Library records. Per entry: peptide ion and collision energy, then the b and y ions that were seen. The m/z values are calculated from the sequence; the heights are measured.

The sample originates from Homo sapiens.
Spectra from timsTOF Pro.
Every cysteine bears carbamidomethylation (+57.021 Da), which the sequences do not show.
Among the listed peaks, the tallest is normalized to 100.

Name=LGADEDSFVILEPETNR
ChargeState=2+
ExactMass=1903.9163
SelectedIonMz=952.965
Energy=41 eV
m/z  relative abundance  assignment
390.210  77  y3
486.219  79  b5
616.305  89  y5
745.348  100  y6
858.432  99  y7
971.516  100  y8
1070.584  96  y9

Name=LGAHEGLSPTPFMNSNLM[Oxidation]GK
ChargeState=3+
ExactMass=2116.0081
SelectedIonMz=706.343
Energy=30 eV
m/z  relative abundance  assignment
351.170  51  y3
379.209  18  b4
383.198  42  b8^2
431.725  44  b9^2
455.710  31  y8^2
464.254  56  y4
482.248  56  b10^2
508.251  34  b5
530.775  38  b11^2
565.273  45  b6
577.770  100  y10^2
578.297  34  y5
604.309  23  b12^2
665.329  40  y6
676.820  42  y12^2
678.357  31  b7
765.389  27  b8
770.367  37  b15^2
779.372  45  y7
827.388  17  b16^2
862.442  12  b9
883.930  26  b17^2
910.412  41  y8
957.448  9  b18^2
963.489  44  b10
1057.480  20  y9
1154.533  18  y10
1338.651  32  b13
1352.634  28  y12

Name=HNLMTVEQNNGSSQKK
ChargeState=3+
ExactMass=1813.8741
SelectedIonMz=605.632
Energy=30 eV
m/z  relative abundance  assignment
365.193  69  b3
413.200  100  b7^2
477.229  65  b8^2
490.298  45  y4
495.752  52  y9^2
496.234  62  b4
534.251  57  b9^2
597.281  78  b5
634.352  35  y6
696.350  39  b6
748.395  41  y7
782.393  69  y14^2
825.392  14  b7
862.438  45  y8
990.496  58  y9

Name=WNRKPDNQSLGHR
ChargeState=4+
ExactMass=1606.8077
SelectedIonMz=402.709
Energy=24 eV
m/z  relative abundance  assignment
301.130  46  b2
312.178  54  y2
369.199  55  y3
399.206  100  b6^2
456.228  89  b7^2
457.231  29  b3
482.283  40  y4
563.773  54  b9^2
569.315  65  y5
585.326  32  b4
717.355  25  b12^2
911.448  38  b7

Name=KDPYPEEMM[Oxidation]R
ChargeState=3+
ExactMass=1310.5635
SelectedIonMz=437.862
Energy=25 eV
m/z  relative abundance  assignment
301.153  45  b5^2
322.154  39  y2
341.182  59  b3
356.144  38  y5^2
404.670  100  y6^2
430.195  42  b7^2
453.195  41  y3
504.245  93  b4
582.237  26  y4
601.298  21  b5
711.280  28  y5
730.341  20  b6
808.333  34  y6

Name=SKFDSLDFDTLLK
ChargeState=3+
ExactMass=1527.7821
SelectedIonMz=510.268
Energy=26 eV
m/z  relative abundance  assignment
260.197  83  y2
368.716  65  y6^2
478.230  100  b4
565.262  78  b5
589.356  79  y5
793.373  37  b7
1051.567  21  y9

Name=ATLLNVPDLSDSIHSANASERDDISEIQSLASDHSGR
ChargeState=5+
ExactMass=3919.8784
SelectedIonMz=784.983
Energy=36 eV
m/z  relative abundance  assignment
286.133  42  y5^2
286.176  42  b3
319.172  50  y3
329.649  24  y6^2
365.167  33  y7^2
399.260  39  b4
421.709  52  y8^2
456.231  88  y4
465.225  30  y9^2
513.303  35  b5
529.255  29  y10^2
571.258  10  y5
585.797  30  y11^2
612.372  54  b6
650.318  27  y12^2
658.290  84  y6
729.327  100  y7
750.376  26  y14^2
842.411  49  y8
865.403  21  y16^2
929.444  18  y9
1007.975  24  y18^2
1057.502  22  y10
1144.031  3  y21^2
1223.065  32  y23^2
1391.653  29  y26^2
1492.682  16  y28^2

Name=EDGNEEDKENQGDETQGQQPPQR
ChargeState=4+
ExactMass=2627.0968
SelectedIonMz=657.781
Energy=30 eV
m/z  relative abundance  assignment
400.230  100  y3
497.283  51  y4
625.342  37  y5
789.253  30  b7
795.295  61  b14^2
810.422  62  y7

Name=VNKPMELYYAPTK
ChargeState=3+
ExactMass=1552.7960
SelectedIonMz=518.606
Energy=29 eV
m/z  relative abundance  assignment
248.160  26  y2
345.213  100  y3
416.250  51  y4
439.266  46  b4
488.252  59  b8^2
579.314  43  y5
606.802  40  y10^2
699.349  28  b6
727.871  37  y12^2
742.377  18  y6
812.433  17  b7
855.461  20  y7
975.497  23  b8
984.504  13  y8
1212.597  27  y10

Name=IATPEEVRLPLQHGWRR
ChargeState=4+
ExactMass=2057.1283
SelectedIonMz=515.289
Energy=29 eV
m/z  relative abundance  assignment
286.176  94  b3
517.299  59  y3
574.321  36  y4
581.833  80  y9^2
659.884  100  y10^2
711.380  68  y5
773.939  95  y12^2
838.461  8  y13^2
886.987  45  y14^2
942.516  75  b16^2
1049.575  38  y8

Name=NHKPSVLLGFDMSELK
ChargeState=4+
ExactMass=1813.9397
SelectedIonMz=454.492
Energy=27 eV
m/z  relative abundance  assignment
252.109  35  b2
380.204  45  b3
388.724  38  b7^2
445.266  100  b8^2
473.777  85  b9^2
476.271  45  y4
477.257  40  b4
604.825  61  b11^2
607.312  58  y5
663.357  47  b6
722.339  77  y6
776.441  7  b7
869.407  39  y7
946.547  17  b9
1093.615  35  b10

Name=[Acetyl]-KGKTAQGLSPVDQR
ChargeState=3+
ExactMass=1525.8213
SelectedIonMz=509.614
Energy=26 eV
m/z  relative abundance  assignment
303.178  15  y2
307.666  43  y5^2
351.182  49  y6^2
356.229  15  b3
357.201  37  b7^2
413.743  28  b8^2
418.204  21  y3
457.259  13  b9^2
457.277  8  b4
500.265  8  y9^2
517.273  63  y4
528.314  38  b5
586.307  39  y11^2
612.833  30  b12^2
614.326  100  y5
650.354  20  y12^2
656.373  37  b6
701.358  59  y6
713.394  43  b7
814.442  20  y7
826.478  43  b8
871.463  21  y8
913.510  14  b9